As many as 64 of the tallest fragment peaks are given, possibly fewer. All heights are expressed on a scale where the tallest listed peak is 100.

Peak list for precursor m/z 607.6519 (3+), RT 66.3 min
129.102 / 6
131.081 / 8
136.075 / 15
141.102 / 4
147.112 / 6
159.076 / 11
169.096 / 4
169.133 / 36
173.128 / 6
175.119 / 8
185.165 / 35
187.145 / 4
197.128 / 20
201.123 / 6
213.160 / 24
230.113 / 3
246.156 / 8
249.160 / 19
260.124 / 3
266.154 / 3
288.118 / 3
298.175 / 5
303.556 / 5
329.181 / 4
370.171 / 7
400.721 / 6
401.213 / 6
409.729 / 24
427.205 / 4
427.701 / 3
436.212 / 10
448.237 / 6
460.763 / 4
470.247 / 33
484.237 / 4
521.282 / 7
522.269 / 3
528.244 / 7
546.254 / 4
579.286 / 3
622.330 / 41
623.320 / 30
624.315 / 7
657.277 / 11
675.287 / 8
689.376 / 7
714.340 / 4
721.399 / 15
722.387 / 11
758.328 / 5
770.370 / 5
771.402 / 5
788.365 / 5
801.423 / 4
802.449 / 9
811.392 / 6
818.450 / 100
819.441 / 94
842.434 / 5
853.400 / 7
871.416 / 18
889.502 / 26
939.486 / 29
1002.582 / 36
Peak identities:
- 818.450: y7
- 622.330: y5
- 409.729: y7^2
- 871.416: b9-18
- 721.399: y6
- 657.277: b7-18
- 159.076: b2
- 675.287: b7
- 246.156: y2
- 175.119: y1
- 131.081: a2
- 521.282: y4
- 370.171: b4-18
- 528.244: b6-18
- 401.213: y7-17^2
- 400.721: y7-18^2
- 770.370: b8-18
- 298.175: internal PVT
- 801.423: y7-17
- 546.254: b6
- 288.118: internal SAE
- 260.124: b3
Candidate peptides:
#1 SATQSAEITIPVTFQAR isolated at M+1 [85%]
#2 other [15%]
Modifications: none
Explained intensity: 36%
Protein's organism: Bos taurus
Precursor neutral mass: 1819.934 Da (M+1 peak)

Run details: Biological source: Bos taurus. Sample details: strain: German Holstein; material: kidney cortex and medulla; medium: total mixed ration, 15% crude protein. The digesting enzyme was trypsin. Measurements were performed with Q Exactive HF as the instrument.